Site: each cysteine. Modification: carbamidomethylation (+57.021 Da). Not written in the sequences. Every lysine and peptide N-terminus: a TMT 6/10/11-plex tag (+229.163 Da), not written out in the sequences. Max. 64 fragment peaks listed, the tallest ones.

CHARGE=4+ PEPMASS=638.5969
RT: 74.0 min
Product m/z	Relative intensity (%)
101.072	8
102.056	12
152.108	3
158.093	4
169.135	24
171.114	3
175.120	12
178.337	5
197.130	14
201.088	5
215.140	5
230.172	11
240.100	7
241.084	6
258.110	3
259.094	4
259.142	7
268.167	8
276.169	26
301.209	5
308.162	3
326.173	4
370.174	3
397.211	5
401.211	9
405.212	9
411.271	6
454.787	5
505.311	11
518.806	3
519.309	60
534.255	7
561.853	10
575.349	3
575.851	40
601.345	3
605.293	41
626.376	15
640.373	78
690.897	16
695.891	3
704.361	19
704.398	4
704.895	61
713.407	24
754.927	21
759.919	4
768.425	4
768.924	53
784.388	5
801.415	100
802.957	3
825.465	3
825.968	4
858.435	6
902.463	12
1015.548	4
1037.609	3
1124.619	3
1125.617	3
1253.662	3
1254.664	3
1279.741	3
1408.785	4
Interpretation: AYKSELEEQLTPVAEETR 99%
Modifications: only the fixed ones
Theoretical neutral mass: 2550.3583 Da
Intensity explained: 82%
Bond coverage: 16 of 17
Protein match: Apolipoprotein E (APOE, P02649)
Residues: 91-108
Precursor neutral mass: 2550.358 Da
Residues whose order the peaks leave open: Y2-K3
Peaks accounted for:
imm. Q 101.072
imm. E 102.056
y1-NH3 158.093
internal-PV-CO 169.135
internal-VA 171.114
y1 175.120
internal-PV 197.130
internal-AE 201.088
internal-LT 215.140
intact tag 230.172
internal-EQ-H2O 240.100
internal-EE-H2O 241.084
internal-EQ 258.110
internal-EE 259.094
y2-NH3 259.142
internal-PVA 268.167
y2 276.169
b1 301.209
internal-PVAE 397.211
y7²⁺ 401.211
y3 405.212
b3²⁺ 411.271
b4²⁺ 454.787
b5²⁺ 519.309
y4 534.255
b6²⁺ 575.851
y5 605.293
b7²⁺ 640.373
b8-H2O²⁺ 695.891
y6 704.361
b8²⁺ 704.895
b9-H2O²⁺ 759.919
b9²⁺ 768.924
y7-NH3 784.388
y7 801.415
b10²⁺ 825.465
b10²⁺ iso1 825.968
y8 902.463
y9 1015.548
b5 1037.609
b7 1279.741
b8 1408.785

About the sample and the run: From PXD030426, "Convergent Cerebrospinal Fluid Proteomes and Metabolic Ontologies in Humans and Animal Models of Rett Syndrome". The study's record names Homo sapiens and Rattus norvegicus. The peptides result from digestion with trypsin. The instrument was Orbitrap Fusion Lumos, and the fragmentation method was HCD.